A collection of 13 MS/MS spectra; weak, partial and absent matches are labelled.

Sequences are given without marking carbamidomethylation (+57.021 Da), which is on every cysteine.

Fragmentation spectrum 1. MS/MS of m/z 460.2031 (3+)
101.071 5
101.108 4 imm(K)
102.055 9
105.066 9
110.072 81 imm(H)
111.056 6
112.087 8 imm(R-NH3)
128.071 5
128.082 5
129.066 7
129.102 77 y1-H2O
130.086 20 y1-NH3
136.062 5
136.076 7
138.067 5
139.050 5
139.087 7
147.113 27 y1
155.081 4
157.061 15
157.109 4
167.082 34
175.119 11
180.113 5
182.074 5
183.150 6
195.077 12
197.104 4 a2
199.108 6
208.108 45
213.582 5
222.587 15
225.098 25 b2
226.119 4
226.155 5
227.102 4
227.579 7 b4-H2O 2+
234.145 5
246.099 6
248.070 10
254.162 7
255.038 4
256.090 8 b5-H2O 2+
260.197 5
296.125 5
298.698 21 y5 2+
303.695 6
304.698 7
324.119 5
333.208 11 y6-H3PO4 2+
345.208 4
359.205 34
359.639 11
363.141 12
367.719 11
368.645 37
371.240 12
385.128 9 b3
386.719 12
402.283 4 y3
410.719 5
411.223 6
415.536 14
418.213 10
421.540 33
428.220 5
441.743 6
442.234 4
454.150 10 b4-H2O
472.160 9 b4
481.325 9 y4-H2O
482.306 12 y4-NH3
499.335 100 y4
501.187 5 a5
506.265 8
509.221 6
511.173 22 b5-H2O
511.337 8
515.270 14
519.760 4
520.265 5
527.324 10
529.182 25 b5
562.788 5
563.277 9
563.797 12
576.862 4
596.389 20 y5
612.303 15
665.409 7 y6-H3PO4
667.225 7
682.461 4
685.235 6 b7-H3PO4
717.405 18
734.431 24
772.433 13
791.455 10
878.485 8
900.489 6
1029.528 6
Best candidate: HSCSGSS(ph)PPRVK
ID confidence: 95%
Also possible: none
Modified residues: phosphorylation on S7
Mass error: +1.0 ppm
Bonds covered: 8 of 11
Source protein: Serine/arginine repetitive matrix protein 2 (SRRM2, Q9UQ35)
Taxon: Homo sapiens
Observed mass: 1377.587 Da

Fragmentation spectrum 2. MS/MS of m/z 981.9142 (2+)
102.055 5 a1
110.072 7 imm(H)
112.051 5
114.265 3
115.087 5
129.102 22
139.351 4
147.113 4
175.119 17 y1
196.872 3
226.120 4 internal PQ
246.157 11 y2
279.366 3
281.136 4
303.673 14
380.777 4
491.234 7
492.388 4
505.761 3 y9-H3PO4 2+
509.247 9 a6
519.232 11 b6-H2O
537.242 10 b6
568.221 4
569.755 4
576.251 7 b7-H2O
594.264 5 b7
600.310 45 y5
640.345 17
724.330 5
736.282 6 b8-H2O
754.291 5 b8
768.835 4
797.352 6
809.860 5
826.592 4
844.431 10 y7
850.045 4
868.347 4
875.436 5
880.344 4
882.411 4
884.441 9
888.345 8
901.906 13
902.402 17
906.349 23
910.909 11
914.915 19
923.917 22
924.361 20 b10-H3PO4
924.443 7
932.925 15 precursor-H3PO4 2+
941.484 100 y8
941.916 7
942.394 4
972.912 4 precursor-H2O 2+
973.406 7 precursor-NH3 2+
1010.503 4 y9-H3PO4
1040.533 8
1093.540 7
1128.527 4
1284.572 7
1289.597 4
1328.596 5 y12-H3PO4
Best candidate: EVGGGHGCTS(ph)PPFPQEAR
ID confidence: 98%
Also possible: none
Modified residues: phosphorylation on S10
Mass error: +2.4 ppm
Bonds covered: 8 of 17
Source protein: Protein lin-28 homolog B (LIN28B, Q6ZN17)
Taxon: Homo sapiens
Observed mass: 1961.814 Da

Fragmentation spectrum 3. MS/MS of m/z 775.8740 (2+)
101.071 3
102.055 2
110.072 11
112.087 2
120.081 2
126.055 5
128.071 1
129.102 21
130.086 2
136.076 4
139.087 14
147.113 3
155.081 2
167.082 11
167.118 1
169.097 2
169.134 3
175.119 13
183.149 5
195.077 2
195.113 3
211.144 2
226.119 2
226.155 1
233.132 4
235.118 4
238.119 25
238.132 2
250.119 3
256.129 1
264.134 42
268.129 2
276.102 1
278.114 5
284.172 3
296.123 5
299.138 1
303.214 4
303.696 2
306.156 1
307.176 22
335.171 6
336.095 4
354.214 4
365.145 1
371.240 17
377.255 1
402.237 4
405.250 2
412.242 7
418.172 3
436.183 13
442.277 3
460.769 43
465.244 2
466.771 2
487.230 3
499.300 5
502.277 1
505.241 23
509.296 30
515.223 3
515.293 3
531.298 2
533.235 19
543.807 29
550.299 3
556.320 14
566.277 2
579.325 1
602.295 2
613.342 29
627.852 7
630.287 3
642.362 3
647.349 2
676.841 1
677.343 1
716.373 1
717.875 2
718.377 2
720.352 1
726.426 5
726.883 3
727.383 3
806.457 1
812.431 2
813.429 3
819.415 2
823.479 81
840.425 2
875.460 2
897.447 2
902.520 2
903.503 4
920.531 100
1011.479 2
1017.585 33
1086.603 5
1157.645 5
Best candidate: unidentified
Observed mass: 1549.733 Da

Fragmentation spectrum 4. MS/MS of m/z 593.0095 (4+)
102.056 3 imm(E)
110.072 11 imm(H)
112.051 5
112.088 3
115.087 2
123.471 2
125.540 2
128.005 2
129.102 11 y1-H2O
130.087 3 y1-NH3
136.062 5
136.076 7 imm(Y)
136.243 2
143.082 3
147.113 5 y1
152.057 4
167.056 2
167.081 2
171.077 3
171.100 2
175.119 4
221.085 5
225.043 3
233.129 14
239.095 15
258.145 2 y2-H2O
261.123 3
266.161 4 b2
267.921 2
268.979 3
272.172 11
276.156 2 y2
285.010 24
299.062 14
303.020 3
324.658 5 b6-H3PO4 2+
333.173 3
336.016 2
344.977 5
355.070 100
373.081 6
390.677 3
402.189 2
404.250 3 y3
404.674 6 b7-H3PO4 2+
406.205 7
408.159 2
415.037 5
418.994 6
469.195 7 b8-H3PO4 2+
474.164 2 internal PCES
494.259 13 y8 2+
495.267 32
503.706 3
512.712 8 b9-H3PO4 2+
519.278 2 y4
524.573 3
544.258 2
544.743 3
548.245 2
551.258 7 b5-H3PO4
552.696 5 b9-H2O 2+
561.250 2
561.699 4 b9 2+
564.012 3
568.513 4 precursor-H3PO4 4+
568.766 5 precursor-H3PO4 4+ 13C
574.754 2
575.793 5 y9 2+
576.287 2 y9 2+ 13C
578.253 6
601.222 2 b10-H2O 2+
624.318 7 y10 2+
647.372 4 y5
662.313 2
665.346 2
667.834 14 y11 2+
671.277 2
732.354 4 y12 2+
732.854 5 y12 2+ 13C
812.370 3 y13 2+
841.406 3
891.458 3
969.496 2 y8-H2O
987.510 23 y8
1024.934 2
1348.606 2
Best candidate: HKSES(ph)PCESPYPNEKDKEK
ID confidence: 80%
Also possible: HKS(ph)ESPCESPYPNEKDKEK - 15%
The site of the modification is ambiguous.
Source protein: THO complex subunit 2 (THOC2, Q8NI27)
Taxon: Homo sapiens
Observed mass: 2368.009 Da

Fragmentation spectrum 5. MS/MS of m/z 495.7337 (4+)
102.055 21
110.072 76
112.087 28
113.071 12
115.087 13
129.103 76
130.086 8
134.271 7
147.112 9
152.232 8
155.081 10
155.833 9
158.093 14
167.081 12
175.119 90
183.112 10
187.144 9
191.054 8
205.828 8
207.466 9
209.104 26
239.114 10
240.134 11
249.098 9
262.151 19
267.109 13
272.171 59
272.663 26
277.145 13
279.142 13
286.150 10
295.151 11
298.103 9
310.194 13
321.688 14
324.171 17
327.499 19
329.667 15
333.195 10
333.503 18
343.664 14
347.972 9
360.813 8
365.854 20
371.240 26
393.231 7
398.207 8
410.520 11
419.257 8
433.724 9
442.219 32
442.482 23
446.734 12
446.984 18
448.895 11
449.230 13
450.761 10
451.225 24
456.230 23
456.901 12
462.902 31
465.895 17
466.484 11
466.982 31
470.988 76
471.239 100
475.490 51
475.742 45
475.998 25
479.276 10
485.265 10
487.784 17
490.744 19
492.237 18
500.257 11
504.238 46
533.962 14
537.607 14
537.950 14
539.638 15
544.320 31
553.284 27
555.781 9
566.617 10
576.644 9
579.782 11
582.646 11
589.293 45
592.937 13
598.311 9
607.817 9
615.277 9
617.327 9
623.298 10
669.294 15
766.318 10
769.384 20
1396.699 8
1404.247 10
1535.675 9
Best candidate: unidentified
Observed mass: 1978.906 Da

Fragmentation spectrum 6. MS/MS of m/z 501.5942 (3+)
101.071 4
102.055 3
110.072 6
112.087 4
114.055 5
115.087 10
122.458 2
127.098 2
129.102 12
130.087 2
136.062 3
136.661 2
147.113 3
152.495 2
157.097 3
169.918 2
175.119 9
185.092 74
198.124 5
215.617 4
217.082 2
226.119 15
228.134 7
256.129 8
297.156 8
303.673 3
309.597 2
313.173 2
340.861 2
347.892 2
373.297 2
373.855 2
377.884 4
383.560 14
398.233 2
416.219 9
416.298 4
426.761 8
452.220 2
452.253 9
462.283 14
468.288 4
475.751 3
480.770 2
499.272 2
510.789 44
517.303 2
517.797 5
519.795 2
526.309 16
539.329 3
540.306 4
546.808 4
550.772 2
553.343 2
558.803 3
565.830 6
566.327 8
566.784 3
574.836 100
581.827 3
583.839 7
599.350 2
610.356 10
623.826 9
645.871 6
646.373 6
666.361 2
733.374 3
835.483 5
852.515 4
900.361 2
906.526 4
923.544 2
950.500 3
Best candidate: unknown
Observed mass: 1501.761 Da

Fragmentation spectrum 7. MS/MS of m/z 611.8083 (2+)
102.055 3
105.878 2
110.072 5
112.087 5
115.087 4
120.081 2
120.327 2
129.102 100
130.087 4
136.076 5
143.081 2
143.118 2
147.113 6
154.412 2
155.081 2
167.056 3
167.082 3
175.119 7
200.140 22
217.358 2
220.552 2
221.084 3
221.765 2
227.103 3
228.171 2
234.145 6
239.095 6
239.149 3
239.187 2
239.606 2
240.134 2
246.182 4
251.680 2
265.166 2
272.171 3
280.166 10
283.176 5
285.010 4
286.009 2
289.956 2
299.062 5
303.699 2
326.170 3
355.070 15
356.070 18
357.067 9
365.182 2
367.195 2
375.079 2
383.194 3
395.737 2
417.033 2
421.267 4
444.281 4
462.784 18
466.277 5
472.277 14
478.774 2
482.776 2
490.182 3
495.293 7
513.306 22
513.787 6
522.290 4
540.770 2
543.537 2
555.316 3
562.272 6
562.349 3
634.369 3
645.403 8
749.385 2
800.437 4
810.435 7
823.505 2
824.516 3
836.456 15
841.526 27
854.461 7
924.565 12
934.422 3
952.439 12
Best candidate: none found
Observed mass: 1221.602 Da

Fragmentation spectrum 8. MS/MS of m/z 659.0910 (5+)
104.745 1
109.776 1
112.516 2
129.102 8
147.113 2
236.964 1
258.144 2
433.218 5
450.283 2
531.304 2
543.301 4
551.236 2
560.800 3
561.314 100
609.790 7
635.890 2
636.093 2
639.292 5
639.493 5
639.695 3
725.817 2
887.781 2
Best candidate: no peptide assigned
Observed mass: 3290.419 Da

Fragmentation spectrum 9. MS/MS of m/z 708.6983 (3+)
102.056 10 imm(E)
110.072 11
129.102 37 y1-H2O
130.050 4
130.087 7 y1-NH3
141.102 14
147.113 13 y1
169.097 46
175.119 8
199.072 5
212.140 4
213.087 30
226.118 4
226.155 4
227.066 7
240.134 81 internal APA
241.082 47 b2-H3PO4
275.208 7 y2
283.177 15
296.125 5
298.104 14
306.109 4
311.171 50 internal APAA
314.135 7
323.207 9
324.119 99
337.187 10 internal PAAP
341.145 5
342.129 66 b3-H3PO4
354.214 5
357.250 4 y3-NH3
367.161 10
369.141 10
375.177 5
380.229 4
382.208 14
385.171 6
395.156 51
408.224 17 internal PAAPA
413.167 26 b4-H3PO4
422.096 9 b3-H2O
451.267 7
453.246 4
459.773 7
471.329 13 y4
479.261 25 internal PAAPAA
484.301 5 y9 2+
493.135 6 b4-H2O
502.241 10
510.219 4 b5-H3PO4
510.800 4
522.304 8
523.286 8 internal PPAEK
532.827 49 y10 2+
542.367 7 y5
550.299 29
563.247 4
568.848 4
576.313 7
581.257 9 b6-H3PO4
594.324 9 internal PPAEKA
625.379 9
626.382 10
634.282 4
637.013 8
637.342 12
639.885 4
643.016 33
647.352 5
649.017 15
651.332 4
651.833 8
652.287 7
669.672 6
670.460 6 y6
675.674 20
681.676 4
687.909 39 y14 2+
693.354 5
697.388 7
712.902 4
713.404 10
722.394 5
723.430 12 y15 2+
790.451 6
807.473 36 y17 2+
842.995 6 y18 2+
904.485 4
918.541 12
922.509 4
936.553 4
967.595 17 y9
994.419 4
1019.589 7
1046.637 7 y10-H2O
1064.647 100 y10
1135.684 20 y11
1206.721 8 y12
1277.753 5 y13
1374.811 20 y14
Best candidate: (ac)-S(ph)ETAPAAPAAAPPAEKAPVKK
ID confidence: 85%
Also possible: (ac)-SET(ph)APAAPAAAPPAEKAPVKK - 15%
The site of the modification is ambiguous.
Modified residues: acetylation on the N-terminus and phosphorylation on S1
Mass error: +3.1 ppm
Bonds covered: 14 of 20
Source protein: Histone H1.2 (H1-2, P16403)
Taxon: Homo sapiens
Observed mass: 2123.073 Da

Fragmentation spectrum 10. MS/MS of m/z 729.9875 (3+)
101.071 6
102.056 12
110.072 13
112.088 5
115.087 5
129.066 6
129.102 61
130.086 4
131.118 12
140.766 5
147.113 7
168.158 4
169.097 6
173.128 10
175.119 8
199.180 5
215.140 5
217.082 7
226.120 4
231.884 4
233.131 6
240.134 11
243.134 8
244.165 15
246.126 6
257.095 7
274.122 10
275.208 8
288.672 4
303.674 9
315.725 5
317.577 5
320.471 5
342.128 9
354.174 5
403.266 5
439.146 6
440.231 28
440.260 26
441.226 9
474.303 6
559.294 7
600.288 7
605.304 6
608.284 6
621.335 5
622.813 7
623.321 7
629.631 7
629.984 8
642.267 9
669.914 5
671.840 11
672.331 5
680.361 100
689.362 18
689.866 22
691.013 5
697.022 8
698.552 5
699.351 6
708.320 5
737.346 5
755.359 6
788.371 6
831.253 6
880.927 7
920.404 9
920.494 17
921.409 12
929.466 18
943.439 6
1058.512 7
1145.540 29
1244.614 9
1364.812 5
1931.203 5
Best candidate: no peptide assigned
Observed mass: 2186.941 Da

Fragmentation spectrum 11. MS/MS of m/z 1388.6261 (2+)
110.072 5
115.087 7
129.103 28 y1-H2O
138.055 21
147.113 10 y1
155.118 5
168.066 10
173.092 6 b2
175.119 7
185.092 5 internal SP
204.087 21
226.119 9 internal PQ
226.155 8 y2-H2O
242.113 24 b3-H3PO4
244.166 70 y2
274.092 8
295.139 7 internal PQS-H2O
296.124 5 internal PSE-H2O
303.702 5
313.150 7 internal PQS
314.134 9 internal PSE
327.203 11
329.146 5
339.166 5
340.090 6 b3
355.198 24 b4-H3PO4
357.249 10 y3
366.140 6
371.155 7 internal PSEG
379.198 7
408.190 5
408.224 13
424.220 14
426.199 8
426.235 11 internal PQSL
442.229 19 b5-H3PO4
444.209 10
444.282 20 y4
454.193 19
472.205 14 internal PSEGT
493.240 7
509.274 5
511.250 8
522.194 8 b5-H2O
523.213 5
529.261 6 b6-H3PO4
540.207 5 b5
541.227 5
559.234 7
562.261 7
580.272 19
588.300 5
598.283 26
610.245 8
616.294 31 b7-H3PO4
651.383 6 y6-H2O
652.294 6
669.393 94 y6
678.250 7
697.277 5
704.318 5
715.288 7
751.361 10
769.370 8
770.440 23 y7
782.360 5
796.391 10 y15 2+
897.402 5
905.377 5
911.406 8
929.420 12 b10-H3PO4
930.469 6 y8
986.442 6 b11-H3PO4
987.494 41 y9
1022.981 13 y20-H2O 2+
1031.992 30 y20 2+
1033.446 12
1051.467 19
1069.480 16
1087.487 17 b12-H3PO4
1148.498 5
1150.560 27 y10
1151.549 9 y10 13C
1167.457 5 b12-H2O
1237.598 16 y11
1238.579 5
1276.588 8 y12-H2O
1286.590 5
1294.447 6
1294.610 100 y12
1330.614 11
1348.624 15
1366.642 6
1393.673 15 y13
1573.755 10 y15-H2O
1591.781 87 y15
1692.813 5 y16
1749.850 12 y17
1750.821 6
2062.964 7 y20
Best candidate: TAS(ph)ISSSPSEGTPTVGSYGCTPQSLPK
ID confidence: 90%
Also possible: none
Modified residues: phosphorylation on S3
Mass error: +2.4 ppm
Bonds covered: 19 of 26
Source protein: La-related protein 1 (LARP1, Q6PKG0)
Taxon: Homo sapiens
Observed mass: 2775.238 Da

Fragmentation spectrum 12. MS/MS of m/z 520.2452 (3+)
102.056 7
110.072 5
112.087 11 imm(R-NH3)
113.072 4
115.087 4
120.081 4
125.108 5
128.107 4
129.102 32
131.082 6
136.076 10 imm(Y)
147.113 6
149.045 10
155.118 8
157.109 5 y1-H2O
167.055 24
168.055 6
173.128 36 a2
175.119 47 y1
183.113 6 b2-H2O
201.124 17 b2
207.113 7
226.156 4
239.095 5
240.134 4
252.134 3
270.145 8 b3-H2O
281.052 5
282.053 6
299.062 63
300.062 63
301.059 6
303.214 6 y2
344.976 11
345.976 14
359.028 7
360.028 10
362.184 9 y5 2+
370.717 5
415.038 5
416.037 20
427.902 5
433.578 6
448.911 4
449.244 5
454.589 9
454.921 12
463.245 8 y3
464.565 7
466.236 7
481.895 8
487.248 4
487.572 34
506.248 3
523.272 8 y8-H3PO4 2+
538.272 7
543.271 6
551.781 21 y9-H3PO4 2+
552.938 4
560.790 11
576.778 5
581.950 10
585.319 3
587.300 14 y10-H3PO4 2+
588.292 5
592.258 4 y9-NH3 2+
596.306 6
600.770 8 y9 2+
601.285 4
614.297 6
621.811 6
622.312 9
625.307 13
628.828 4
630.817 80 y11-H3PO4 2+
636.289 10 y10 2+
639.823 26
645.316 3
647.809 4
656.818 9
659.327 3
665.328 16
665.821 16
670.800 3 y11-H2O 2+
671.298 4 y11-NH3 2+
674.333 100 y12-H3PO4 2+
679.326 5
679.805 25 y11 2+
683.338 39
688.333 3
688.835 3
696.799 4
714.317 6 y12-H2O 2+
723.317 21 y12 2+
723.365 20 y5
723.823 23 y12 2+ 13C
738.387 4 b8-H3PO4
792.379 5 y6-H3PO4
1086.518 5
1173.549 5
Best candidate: LSSAGPRS(ph)PYCKR
ID confidence: 99%
Also possible: none
Modified residues: phosphorylation on S8
Mass error: +0.9 ppm
Bonds covered: 8 of 12
Source protein: ATPase family AAA domain-containing protein 2 (ATAD2, Q6PL18)
Taxon: Homo sapiens
Observed mass: 1557.714 Da

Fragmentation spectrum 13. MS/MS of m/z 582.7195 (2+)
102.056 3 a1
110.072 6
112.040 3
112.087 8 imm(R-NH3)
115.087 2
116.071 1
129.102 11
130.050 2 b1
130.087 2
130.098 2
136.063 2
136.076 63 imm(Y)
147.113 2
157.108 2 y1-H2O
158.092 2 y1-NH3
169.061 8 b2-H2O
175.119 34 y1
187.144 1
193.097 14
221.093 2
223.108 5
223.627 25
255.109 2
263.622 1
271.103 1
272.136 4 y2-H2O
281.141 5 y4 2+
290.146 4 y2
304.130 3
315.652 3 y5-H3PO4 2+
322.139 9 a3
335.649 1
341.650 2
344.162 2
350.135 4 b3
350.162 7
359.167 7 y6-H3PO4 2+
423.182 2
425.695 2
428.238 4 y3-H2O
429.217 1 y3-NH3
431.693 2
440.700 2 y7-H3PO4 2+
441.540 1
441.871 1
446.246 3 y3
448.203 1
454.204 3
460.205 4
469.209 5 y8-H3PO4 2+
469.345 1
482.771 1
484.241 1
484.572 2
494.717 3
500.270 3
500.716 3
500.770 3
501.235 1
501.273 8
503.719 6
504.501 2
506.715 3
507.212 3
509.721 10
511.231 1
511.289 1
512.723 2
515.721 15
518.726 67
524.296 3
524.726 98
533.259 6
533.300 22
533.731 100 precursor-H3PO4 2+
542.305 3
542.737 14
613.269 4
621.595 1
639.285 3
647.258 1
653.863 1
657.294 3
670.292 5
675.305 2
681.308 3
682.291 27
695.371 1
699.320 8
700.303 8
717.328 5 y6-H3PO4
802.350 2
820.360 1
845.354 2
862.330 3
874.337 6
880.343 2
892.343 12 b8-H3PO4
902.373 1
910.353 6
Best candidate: (ac)-SGYSS(ph)DRDR
ID confidence: 95%
Also possible: none
Modified residues: acetylation on the N-terminus and phosphorylation on S5
Mass error: +0.0 ppm
Bonds covered: 6 of 8
Source protein: Probable ATP-dependent RNA helicase DDX5 (DDX5, P17844)
Taxon: Homo sapiens
Observed mass: 1163.424 Da

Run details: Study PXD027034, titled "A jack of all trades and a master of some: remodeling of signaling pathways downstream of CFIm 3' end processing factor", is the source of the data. Material from Homo sapiens was analysed. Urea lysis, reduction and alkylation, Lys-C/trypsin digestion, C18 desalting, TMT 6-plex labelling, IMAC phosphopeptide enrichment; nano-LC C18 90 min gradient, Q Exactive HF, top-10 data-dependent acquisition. Instrument used: Q Exactive HF.